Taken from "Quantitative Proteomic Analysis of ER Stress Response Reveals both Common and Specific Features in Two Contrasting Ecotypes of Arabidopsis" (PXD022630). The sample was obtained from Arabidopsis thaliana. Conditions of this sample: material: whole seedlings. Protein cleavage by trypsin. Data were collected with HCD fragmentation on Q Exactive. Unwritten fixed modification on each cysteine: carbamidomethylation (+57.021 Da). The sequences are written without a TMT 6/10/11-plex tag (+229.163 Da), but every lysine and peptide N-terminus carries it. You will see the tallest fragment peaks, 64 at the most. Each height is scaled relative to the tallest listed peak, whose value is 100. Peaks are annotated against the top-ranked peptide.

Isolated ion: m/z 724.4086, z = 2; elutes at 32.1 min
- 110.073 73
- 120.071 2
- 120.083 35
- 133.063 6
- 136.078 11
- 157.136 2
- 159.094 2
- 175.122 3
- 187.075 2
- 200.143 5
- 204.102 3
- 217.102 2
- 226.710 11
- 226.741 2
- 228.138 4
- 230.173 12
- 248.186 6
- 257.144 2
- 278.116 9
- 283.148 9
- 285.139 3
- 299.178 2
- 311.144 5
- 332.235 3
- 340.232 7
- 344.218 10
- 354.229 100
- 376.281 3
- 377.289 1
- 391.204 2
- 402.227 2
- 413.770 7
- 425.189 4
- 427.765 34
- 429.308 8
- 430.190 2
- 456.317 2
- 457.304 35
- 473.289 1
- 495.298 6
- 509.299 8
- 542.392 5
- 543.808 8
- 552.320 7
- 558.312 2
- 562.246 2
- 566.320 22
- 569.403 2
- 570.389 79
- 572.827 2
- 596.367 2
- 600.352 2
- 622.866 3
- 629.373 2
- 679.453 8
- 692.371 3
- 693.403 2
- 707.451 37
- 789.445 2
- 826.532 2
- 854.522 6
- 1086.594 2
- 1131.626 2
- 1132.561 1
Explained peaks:
ion	m/z
imm. H	110.073
imm. F	120.083
y1	133.063
imm. Y	136.078
y2-17	187.075
int(NL-28)	200.143
y2	204.102
int(NL)	228.138
cleaved tag	230.173
int(HF-28)	257.144
int(YN)	278.116
int(FY-28)	283.148
int(HF)	285.139
y3-18	299.178
int(FY)	311.144
b1	344.218
int(YNL)	391.204
int(FYN)	425.189
b5^2+	427.765
a2	429.308
b2	457.304
b6^2+	509.299
a3	542.392
int(HFYN)	562.246
b7^2+	566.320
b3	570.389
b8^2+	622.866
a4	679.453
b4	707.451
a5	826.532
b5	854.522
b7	1131.626
Best hit: NIIHFYNLAN [0.99]
Modifications: only the fixed ones | Bonds covered: 9 of 9 | Observed mass: 1446.803 Da | Cleavage: one end was not made by the enzyme